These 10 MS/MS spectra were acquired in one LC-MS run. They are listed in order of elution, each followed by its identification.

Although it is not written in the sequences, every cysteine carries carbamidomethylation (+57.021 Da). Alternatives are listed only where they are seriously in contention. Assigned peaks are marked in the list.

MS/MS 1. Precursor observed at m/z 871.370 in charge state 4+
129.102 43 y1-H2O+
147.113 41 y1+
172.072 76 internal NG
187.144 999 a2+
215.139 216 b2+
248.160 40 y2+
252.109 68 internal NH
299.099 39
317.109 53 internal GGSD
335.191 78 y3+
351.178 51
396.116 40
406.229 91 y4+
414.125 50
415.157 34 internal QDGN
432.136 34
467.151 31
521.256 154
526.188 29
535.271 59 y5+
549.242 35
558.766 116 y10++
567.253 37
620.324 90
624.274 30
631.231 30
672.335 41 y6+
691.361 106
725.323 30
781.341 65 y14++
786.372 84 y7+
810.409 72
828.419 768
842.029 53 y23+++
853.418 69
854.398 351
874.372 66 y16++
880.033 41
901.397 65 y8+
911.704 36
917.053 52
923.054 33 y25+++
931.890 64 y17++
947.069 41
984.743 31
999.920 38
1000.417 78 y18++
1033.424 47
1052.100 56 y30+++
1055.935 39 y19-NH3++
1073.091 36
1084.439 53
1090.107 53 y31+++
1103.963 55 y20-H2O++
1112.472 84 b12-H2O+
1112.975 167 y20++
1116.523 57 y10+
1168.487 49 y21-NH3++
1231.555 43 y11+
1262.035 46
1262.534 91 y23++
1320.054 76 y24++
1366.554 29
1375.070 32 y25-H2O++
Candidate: TLNGGSDAQDGNQPQHN[Deamidated]GESNEDSKDNHEASTK, 0.90
Modifications: deamidation on N17
Chemical formula: C135H208N46O63
Observed mass: 3481.451 Da

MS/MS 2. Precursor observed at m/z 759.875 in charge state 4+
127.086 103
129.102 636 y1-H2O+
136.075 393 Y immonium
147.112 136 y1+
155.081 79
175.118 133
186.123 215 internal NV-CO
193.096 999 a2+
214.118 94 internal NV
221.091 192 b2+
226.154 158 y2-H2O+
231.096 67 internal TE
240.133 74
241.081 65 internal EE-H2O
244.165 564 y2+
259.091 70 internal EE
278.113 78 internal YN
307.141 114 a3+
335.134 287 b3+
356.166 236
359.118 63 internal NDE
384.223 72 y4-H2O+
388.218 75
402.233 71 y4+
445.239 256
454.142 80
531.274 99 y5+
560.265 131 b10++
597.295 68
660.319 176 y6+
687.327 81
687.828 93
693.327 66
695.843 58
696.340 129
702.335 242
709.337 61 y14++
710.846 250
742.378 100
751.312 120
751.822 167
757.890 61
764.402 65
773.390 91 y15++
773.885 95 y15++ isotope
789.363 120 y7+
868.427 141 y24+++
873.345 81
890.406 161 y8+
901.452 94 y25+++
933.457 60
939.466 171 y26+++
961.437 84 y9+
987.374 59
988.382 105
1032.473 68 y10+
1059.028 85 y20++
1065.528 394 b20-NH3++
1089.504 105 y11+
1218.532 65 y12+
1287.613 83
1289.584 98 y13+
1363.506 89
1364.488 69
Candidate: GYNVNDEKAKEKDKKAEGAATEEEGTPK, 0.99
Modifications: none
Chemical formula: C127H206N36O50
Observed mass: 3035.471 Da

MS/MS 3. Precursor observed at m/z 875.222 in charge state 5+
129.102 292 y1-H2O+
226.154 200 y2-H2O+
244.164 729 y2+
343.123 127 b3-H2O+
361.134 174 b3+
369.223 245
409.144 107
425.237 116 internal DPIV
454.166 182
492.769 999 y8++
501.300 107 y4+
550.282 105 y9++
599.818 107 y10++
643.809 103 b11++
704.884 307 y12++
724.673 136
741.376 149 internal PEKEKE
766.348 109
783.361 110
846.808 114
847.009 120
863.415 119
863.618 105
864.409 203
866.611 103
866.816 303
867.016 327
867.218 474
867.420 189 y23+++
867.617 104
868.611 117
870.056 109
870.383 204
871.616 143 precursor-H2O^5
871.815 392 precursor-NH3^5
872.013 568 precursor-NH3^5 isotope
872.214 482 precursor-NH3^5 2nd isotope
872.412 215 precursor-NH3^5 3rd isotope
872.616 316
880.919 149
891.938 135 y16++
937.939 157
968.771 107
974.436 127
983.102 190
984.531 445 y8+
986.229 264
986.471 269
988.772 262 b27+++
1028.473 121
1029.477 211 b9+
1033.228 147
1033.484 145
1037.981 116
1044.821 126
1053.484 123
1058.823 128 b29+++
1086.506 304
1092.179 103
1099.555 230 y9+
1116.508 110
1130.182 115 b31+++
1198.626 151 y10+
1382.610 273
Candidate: [Carbamyl]-TSEAPKKDEEKGKEGDSEKESEKSDGDPIVDPEKEKEPK, 0.90
Modifications: carbamylation on the N-terminus
Chemical formula: C181H295N49O76
Observed mass: 4371.074 Da

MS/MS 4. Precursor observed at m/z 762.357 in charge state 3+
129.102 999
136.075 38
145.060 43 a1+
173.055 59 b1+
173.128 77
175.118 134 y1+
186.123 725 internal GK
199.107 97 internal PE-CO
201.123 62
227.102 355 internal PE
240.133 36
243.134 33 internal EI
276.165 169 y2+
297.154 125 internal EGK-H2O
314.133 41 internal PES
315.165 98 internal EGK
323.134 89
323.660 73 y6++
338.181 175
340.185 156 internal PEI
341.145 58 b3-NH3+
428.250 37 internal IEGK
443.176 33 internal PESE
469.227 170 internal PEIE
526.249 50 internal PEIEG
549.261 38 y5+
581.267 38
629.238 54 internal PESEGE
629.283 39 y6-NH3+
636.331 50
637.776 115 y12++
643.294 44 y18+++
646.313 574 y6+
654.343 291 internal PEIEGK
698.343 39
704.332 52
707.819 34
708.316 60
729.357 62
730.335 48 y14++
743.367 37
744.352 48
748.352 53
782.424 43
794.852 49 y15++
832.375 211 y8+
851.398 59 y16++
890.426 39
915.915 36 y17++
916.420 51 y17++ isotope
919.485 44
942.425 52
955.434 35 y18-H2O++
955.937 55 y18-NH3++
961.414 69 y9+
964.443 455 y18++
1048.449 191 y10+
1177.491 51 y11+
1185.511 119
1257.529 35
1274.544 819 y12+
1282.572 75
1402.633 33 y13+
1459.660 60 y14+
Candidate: [Carbamyl]-EGKPEIEGKPESEGEPGSETR, 0.99
Modifications: carbamylation on the N-terminus
Chemical formula: C93H149N27O40
Observed mass: 2284.049 Da

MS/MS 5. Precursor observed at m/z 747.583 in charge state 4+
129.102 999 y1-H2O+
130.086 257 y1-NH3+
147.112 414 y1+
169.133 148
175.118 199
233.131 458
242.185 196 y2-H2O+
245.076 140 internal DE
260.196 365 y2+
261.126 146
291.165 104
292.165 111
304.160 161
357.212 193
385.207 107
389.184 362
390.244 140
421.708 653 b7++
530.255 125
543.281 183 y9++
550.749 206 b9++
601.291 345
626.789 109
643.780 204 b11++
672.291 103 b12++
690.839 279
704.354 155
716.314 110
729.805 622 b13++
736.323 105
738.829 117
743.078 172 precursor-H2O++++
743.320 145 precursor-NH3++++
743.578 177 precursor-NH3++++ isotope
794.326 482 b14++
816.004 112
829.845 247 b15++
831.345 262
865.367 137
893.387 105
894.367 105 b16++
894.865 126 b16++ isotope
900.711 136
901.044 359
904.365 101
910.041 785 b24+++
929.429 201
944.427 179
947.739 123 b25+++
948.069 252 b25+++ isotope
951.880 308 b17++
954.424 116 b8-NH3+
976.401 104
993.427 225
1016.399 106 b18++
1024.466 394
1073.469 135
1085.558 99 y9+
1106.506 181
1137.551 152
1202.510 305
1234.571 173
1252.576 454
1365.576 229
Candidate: RVREEGDEEGEGDEAEDEEQRGPELK, 0.90
Modifications: none
Chemical formula: C118H187N37O54
Observed mass: 2986.303 Da

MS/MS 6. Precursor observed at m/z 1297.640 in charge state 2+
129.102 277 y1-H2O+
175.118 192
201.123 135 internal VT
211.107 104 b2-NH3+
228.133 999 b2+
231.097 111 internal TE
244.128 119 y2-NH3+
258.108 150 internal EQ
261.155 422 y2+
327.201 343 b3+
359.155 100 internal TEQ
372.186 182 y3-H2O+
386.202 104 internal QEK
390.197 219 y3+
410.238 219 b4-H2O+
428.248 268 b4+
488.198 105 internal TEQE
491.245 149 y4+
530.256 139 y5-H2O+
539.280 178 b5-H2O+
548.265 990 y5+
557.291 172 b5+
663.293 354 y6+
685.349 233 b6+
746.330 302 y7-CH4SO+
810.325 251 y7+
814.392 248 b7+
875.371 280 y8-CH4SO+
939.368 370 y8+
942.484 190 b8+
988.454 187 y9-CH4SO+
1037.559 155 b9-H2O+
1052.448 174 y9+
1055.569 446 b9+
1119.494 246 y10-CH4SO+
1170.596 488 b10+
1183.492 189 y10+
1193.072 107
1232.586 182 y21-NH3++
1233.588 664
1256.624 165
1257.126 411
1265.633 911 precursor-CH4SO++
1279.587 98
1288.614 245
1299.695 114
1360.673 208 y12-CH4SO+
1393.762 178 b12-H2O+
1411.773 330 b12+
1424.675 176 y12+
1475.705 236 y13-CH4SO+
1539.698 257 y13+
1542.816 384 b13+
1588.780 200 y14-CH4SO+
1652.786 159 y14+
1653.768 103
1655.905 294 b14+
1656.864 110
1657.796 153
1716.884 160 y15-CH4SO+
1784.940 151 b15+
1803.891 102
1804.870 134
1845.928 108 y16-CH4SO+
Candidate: LNVTEQEKIDKLMIEM[Oxidation]DGTENK, 0.99
Modifications: oxidation on M16
Chemical formula: C108H184N28O41S2
Observed mass: 2593.265 Da

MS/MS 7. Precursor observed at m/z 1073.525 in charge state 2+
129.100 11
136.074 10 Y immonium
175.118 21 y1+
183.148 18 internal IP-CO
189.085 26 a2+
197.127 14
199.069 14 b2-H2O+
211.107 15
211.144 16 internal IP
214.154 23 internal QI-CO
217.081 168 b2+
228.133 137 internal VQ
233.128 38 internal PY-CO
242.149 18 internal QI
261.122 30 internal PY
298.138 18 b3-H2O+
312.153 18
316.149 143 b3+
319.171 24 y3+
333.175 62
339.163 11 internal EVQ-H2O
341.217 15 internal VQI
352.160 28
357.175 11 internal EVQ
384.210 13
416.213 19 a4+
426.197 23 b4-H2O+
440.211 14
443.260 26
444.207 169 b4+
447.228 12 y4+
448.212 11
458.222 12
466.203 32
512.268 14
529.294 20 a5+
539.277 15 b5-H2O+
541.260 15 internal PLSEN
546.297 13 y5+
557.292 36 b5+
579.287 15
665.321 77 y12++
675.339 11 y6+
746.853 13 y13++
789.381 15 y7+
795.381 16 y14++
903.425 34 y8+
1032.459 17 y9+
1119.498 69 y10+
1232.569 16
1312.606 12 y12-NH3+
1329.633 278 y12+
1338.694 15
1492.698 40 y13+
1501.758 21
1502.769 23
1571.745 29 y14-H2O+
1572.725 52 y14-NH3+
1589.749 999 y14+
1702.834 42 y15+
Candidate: SEVQIPYPLSENNQ[Deamidated]VQSGR, 0.85 / SEVQIPYPLSENN[Deamidated]QVQSGR, 0.05
The fragments leave the site open.
Modifications: deamidation on Q14
Chemical formula: C91H144N26O34
Observed mass: 2145.035 Da

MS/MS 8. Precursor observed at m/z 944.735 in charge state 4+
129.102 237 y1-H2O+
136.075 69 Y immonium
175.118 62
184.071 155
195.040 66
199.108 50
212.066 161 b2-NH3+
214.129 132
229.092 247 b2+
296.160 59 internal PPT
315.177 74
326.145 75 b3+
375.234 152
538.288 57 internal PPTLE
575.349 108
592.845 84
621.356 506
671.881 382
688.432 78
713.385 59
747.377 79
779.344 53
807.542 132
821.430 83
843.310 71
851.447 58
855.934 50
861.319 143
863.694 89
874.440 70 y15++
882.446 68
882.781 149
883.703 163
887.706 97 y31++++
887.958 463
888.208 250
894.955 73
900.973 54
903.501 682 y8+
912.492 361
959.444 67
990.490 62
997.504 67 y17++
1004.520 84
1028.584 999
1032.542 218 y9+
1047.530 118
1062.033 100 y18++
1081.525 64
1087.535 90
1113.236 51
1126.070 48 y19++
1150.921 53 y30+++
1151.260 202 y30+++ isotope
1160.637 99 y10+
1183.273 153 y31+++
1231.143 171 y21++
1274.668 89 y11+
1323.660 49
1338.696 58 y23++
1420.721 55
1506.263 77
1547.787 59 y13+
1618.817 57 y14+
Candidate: NNPPTLEGNYSKPLKEFVEACLNKEPSFRPTAK, 0.90
Modifications: only the fixed ones
Chemical formula: C168H263N45O52S
Observed mass: 3774.911 Da

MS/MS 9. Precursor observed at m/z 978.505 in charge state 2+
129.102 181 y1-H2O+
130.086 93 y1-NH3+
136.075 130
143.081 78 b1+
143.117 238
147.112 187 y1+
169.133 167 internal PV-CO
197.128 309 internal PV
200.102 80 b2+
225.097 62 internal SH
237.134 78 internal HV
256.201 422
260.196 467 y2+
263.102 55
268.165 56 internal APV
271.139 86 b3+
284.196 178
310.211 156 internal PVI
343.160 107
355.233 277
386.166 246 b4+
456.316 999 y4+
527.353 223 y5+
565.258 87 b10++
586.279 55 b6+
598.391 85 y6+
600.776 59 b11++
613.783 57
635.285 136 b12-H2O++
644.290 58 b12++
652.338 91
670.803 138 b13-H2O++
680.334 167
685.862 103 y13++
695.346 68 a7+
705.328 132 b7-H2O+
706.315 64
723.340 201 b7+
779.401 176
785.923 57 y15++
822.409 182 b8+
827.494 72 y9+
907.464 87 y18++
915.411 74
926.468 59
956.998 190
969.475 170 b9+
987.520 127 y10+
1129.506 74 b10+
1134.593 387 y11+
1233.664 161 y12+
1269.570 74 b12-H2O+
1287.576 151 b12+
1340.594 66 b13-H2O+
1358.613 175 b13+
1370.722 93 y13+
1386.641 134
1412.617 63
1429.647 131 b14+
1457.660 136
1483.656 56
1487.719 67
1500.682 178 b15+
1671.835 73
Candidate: [Carbamyl]-VGADLSHVFCASAAAPVIK, 0.99
Modifications: carbamylation on the N-terminus
Chemical formula: C86H138N24O26S
Observed mass: 1954.995 Da

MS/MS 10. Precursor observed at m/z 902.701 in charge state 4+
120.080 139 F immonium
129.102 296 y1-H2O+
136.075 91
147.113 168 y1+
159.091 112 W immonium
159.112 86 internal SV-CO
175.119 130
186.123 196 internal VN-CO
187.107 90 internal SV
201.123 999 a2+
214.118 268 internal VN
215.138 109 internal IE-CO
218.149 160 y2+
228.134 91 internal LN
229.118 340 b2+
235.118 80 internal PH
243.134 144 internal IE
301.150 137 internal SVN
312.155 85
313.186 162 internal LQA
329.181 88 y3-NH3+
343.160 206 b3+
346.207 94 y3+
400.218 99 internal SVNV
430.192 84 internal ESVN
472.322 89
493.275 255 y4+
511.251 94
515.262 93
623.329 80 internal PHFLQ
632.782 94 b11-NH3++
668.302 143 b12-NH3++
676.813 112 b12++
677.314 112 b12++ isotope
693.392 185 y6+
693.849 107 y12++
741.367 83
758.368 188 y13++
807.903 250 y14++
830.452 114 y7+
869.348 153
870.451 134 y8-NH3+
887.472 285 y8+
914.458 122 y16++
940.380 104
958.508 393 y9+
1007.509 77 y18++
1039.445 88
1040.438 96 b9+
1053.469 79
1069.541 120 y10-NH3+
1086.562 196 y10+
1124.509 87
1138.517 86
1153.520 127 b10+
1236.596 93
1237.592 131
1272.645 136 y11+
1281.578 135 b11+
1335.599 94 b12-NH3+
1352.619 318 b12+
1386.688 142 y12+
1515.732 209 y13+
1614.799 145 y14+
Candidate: DLNDNSPHFLQAIESVNVVENWQAGHSIFQAK, 0.99
Modifications: none
Chemical formula: C160H239N45O51
Observed mass: 3606.775 Da

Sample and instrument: Species of origin: Homo sapiens. The sample: clinical group: histologically normal; time: fetal; material: testis; extract: basic reversed-phase peptide fractionation; method: basic reversed-phase fractionation, LTQ Orbitrap Elite; fraction: 14. Protein cleavage by trypsin. Fragmented using HCD.